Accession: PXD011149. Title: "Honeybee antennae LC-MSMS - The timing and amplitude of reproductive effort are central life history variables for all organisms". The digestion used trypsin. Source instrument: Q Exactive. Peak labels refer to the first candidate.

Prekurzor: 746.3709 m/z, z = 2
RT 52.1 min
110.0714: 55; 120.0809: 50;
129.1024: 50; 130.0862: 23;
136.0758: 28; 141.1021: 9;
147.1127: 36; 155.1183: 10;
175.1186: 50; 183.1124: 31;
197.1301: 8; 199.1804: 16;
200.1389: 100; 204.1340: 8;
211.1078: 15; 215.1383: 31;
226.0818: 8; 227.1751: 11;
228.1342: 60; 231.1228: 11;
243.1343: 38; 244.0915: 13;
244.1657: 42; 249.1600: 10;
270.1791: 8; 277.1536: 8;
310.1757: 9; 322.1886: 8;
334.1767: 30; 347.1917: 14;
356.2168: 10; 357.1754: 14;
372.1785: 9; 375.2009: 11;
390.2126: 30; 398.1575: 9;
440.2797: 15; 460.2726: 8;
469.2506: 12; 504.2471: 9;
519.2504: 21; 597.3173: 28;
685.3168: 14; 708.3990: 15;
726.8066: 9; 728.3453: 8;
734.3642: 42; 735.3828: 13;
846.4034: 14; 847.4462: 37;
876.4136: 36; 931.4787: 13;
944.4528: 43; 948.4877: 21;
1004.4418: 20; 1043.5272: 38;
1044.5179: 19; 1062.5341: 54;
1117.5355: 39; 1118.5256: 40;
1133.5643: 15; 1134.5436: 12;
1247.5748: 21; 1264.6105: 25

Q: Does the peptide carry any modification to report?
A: None.

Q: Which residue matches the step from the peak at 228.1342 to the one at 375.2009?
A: The spacing of 147.0667 matches phenylalanine (F), whose residue mass is 147.0684.

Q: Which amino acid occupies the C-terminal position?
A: Lysine (K)

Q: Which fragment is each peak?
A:
imm(F) 120.0809
y(1)-H2O 129.1024
y(1)-NH3 130.0862
y(1) 147.1127
a(2) 200.1389
b(2)-NH3 211.1078
b(2) 228.1342
y(3) 347.1917
internal ELI 356.2168
b(3) 375.2009
y(4) 460.2726
y(8) 931.4787
y(10) 1117.5355
y(11)-NH3 1247.5748
y(11) 1264.6105

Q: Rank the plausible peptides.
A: NIFGENDELIAEK
How sure: confident
Other contenders: nothing close